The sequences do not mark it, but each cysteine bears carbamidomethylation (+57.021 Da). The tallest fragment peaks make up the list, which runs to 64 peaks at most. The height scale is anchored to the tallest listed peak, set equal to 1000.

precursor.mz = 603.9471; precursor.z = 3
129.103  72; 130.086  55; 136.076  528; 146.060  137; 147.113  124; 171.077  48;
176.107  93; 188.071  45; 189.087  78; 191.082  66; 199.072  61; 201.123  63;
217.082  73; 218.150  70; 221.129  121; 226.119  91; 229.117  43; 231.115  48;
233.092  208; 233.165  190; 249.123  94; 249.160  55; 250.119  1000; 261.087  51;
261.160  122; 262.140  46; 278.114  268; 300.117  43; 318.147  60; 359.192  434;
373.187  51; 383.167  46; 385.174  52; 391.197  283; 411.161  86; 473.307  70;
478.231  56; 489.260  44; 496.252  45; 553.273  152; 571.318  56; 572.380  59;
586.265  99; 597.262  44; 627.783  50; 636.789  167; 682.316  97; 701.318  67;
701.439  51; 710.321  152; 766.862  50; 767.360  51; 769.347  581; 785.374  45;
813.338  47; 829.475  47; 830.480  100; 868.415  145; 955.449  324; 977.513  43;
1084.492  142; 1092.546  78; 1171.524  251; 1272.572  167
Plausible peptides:
* NYLFTSESVSEGHPDK (confident, 99%)
Chemical formula: C79H116N20O29
Intensity explained: 79%
Peak identities: {"a2": 250.119, "y7": 769.347, "Y immonium": 136.076, "y3": 359.192, "y9": 955.449, "b3": 391.197, "b2": 278.114, "y11": 1171.524, "int(LF-CO)": 233.165, "y12": 1272.572, "y12^2": 636.789, "y13^2": 710.321, "y5": 553.273, "y8": 868.415, "y10": 1084.492, "y1": 147.113, "int(LF)": 261.160, "int(FT-CO)": 221.129, "y11^2": 586.265, "y6": 682.316, "int(FT)": 249.123, "int(SEGH)": 411.161, "int(TS)": 189.087, "int(SE)": 217.082, "y1-H2O": 129.103, "y13-H2O^2": 701.318, "int(SE-H2O)": 199.072, "y9^2": 478.231, "y1-NH3": 130.086, "y7^2": 385.174, "y14^2 isotope": 767.360, "b2-NH3": 261.087, "b3-H2O": 373.187, "y14^2": 766.862, "y12-H2O^2": 627.783, "int(FT-H2O)": 231.115, "int(TS-H2O)": 171.077, "y2": 262.140, "y4": 496.252}

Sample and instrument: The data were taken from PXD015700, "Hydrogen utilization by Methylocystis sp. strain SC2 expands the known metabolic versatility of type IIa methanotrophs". Sample organism: Methylocystis hydrogenophila. Cell pellets lysed by sonication in 2% sodium deoxycholate with TCEP at 95 °C, alkylated with iodoacetamide, digested with LysC and trypsin, SDC removed with TFA, C18 desalted; label-free LC-MS/MS on Q Exactive. Sample conditions: strain: SC2; material: cells. Digest: trypsin. Spectra were acquired on Q Exactive.